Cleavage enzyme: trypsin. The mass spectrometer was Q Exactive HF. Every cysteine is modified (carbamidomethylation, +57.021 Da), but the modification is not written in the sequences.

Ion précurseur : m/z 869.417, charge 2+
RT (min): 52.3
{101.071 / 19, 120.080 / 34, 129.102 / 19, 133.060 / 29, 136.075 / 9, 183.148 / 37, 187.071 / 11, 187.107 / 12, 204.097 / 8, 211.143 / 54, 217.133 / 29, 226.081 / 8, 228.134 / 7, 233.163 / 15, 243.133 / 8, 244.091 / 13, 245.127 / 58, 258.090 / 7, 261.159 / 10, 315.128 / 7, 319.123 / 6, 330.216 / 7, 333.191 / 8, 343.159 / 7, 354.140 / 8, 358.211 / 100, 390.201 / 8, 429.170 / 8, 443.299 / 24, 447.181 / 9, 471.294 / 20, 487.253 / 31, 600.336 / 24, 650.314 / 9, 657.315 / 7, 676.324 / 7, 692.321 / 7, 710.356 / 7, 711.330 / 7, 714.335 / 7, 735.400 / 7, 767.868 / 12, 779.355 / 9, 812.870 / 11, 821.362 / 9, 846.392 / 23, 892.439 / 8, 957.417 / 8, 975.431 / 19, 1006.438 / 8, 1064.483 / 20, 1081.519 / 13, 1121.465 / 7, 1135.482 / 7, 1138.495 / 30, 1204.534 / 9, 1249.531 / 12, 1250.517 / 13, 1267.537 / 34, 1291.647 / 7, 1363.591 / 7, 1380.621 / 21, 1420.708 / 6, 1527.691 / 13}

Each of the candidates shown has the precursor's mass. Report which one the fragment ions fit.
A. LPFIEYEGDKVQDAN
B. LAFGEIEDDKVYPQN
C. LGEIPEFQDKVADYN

Candidate A.

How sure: confident, 99%
Labelled peaks: 133.060 y1 | 204.097 y2 | 319.123 y3 | 447.181 y4 | 846.392 y8 | 975.431 y9 | 1138.495 y10 | 1267.537 y11 | 1380.621 y12 | 1527.691 y13 | 812.870 y14^2 | 211.143 b2 | 358.211 b3 | 471.294 b4 | 600.336 b5 | 892.439 b7 | 1064.483 b9 | 1291.647 b11 | 710.356 b12^2 | 767.868 b13^2 | 187.071 y2-NH3 | 429.170 y4-H2O | 657.315 y6-NH3 | 957.417 y9-H2O | 1121.465 y10-NH3 | 1249.531 y11-H2O | 1250.517 y11-NH3 | 1363.591 y12-NH3 | 183.148 a2 | 330.216 a3 | 443.299 a4 | 217.133 internal PF-CO | 228.134 internal VQ | 233.163 internal FI-CO | 243.133 internal IE | 244.091 internal QD | 245.127 internal PF | 261.159 internal FI | 315.128 internal QDA | 343.159 internal VQD | 390.201 internal FIE | 487.253 internal PFIE | 650.314 internal PFIEY | 779.355 internal PFIEYE | 101.071 imm(Q) | 120.080 imm(F) | 136.075 imm(Y)